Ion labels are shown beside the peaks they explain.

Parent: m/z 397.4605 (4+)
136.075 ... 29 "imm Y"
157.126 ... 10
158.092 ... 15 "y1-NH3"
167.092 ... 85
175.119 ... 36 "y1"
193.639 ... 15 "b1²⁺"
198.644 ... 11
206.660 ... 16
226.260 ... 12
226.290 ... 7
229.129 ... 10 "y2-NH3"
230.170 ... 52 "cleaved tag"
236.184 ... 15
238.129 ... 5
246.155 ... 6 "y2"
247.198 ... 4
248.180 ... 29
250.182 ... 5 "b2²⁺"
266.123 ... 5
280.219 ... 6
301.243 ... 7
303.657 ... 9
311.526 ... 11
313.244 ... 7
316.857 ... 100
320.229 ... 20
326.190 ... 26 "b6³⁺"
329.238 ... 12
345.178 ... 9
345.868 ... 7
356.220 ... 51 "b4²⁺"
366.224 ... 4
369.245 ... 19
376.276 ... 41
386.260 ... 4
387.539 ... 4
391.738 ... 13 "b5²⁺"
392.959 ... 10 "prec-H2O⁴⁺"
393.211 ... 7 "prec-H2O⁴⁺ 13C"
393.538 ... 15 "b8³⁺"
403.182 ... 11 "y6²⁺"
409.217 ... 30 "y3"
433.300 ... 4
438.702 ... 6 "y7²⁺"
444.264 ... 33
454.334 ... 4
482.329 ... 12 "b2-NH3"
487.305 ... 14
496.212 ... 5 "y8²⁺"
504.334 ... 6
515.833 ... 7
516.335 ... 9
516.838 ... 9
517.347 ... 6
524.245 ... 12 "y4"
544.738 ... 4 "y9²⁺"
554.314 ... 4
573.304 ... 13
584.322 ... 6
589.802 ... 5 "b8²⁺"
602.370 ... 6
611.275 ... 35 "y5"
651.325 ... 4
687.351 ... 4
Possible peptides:
1) [TMT6plex]-RLPDAH[Carbamidomethyl]SDYAR (0.90)
Chemical formula: C65[13C]4H108N21[15N]O21
Calculated monoisotopic mass: 1585.8164 Da
Mass error: -2.2 ppm
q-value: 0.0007
Protein match: RNA-binding protein 14 (RBM14, Q96PK6)
Precursor neutral mass: 1585.813 Da
Stretches of unproven order: none

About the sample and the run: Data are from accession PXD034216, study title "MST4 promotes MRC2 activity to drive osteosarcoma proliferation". The sample was prepared from Homo sapiens. The sample: strain: SaOS-2; material: osteosarcoma cells; tmt mix: MST4 overexpression and empty vector control, three replicates each. Peptides were produced with trypsin as the protease. Data were collected with HCD fragmentation on Orbitrap Fusion.